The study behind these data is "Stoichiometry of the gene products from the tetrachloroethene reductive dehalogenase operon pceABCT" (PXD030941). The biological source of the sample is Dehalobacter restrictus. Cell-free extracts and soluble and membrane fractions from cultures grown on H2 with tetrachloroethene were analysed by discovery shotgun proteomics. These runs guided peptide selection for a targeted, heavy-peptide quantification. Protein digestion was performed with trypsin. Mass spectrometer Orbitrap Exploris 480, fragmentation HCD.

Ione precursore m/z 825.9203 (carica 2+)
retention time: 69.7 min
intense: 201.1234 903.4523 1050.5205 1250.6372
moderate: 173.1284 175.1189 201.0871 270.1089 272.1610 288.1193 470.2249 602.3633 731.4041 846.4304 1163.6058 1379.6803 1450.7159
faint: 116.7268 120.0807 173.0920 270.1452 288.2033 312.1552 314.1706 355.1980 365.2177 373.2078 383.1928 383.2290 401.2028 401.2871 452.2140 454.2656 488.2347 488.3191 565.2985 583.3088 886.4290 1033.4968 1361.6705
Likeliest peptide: SLAESLFGDENSLIR, very strong, 99%
Modified residues: none; Chemical formula: C71H115N19O26; Precursor mass error: -0.0 ppm; Intensity explained: 93%; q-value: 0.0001; From protein: AAA domain-containing protein (GQ588_02575, A0A857DFM6); Position in protein: 564-578; Observed mass: 1649.826 Da; Order not shown by the fragments: S1-L2
Marked peaks: 1050.5205 [y9]; 903.4523 [y8]; 201.1234 [b2]; 1250.6372 [y11]; 173.1284 [a2]; 1163.6058 [y10]; 731.4041 [y6]; 272.1610 [b3]; 201.0871 [internal AE]; 1379.6803 [y12]; 175.1189 [y1]; 288.1193 [internal AES]; 846.4304 [y7]; 470.2249 [b5-18]; 1450.7159 [y13]; 270.1089 [internal AES-18]; 602.3633 [y5]; 401.2028 [b4]; 383.1928 [b4-18]; 488.2347 [b5]; 488.3191 [y4]; 120.0807 [imm F]; 583.3088 [b6-18]; 288.2033 [y2]; 373.2078 [a4]; 314.1706 [internal LAE]; 1033.4968 [y9-17]; 1361.6705 [y12-18]; 886.4290 [y8-17]; 401.2871 [y3]; 173.0920 [internal AE-28]